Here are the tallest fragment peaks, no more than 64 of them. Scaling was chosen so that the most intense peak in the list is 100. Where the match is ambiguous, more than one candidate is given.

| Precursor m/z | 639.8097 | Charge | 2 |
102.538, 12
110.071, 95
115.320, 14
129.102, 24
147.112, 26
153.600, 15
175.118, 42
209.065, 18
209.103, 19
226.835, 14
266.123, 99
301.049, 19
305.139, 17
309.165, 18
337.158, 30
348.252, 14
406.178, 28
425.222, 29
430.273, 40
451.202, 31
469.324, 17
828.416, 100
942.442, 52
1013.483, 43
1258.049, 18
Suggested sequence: AGHANPEGDAALR
Confidence: fairly confident
PTMs: none | Formula: C52H83N19O19 | Calculated monoisotopic mass: 1277.6113 Da | Cleavages seen: 5 of 12 | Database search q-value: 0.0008 | Protein's organism: Nitrospira moscoviensis
Interpreted peaks: 175.118 -> y1; 430.273 -> y4; 828.416 -> y8; 266.123 -> b3; 337.158 -> b4; 451.202 -> b5; 309.165 -> a4; 209.103 -> internal HA; 110.071 -> imm H

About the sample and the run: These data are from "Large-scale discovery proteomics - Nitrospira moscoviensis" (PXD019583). This one is from Nitrospira moscoviensis. Conditions of this sample: run type: fraction series; strain: M-1; genome: NZ_CP011801.1; material: cells; medium: NOB mineral salts medium with nitrite; setting: membrane bioreactor, steady state; extract: soluble protein fraction, high pH reversed-phase fractionated; fraction: high pH fraction 1. Protein cleavage by trypsin. Instrument for these spectra: Q Exactive.